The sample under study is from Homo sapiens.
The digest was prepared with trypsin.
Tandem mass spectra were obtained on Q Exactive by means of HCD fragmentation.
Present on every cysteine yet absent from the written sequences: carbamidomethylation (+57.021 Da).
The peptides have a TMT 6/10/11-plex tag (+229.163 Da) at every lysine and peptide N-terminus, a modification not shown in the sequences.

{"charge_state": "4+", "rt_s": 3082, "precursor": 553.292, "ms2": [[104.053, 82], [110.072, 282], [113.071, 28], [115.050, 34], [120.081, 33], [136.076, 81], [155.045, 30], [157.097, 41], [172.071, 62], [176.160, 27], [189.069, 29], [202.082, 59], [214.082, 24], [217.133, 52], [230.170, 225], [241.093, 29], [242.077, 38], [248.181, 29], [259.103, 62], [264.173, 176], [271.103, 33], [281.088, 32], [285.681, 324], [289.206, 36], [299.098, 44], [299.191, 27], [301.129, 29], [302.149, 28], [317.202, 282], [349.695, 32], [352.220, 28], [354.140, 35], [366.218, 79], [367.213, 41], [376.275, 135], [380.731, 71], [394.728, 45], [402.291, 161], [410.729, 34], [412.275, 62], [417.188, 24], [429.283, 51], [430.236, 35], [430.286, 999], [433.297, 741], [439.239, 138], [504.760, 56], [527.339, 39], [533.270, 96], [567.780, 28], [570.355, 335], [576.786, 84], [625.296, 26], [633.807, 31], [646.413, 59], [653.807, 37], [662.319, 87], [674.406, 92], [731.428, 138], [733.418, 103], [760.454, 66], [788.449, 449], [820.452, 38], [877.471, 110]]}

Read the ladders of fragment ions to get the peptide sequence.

Neutral mass 2209.139 Da (precursor m/z 553.292, 4+).

The y-ion series, read from the C-terminus, with a start of 19.018 (water plus a proton):
y1 376.275: +357.257 = K(+229.16)
y2 433.297: +57.022 = G
y3 570.355: +137.058 = H
y4 733.418: +163.063 = Y
y5 820.452: +87.034 = S
y6 877.471: +57.019 = G
Step from the last y ion to MH+: 1332.68 = a gap of unknown composition

For the b series, read from the N-terminus and start from a proton (1.007):
b1 317.202: +316.195 = S with the terminal +229.16
b2 430.286: +113.084 = L/I
b3 527.339: +97.053 = P
b4 674.406: +147.067 = F
b5 731.428: +57.022 = G
b6 788.449: +57.021 = G

b 788.449 plus y 877.471 differs from the neutral mass plus two protons by 545.23 = a gap of unknown composition

These singly charged ions give only part of the sequence: SLPFGG<gap 545.23>GSYHGK. Any L could be I.

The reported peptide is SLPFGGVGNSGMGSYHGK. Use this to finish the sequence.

545.23: VGNSGM, 545.227 by calculation
Whole peptide: calculated 2209.136 Da, measured 2209.139.

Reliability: 99%
Peak assignments:
| m/z | ion |
|---|---|
| 376.28 | y(1) |
| 433.30 | y(2) |
| 570.36 | y(3) |
| 285.68 | y(3)^2+ |
| 733.42 | y(4) |
| 367.21 | y(4)^2+ |
| 820.45 | y(5) |
| 410.73 | y(5)^2+ |
| 877.47 | y(6) |
| 439.24 | y(6)^2+ |
| 504.76 | y(7)^2+ |
| 533.27 | y(8)^2+ |
| 576.79 | y(9)^2+ |
| 633.81 | y(10)^2+ |
| 662.32 | y(11)^2+ |
| 317.20 | b(1) |
| 430.29 | b(2) |
| 527.34 | b(3) |
| 674.41 | b(4) |
| 731.43 | b(5) |
| 788.45 | b(6) |
| 430.24 | y(6)-H2O^2+ |
| 567.78 | y(9)-H2O^2+ |
| 625.30 | y(10)-NH3^2+ |
| 653.81 | y(11)-NH3^2+ |
| 412.28 | b(2)-H2O |
| 289.21 | a(1) |
| 402.29 | a(2) |
| 646.41 | a(4) |
| 760.45 | a(6) |
| 115.05 | internal-GG |
| 157.10 | internal-GV |
| 172.07 | internal-GN |
| 189.07 | internal-GM |
| 202.08 | internal-NS |
| 241.09 | internal-GNS-H2O |
| 259.10 | internal-GNS |
| 301.13 | internal-YH |
| 302.15 | internal-PFG |
| 104.05 | imm. M |
| 110.07 | imm. H |
| 120.08 | imm. F |
| 136.08 | imm. Y |
| 230.17 | whole tag |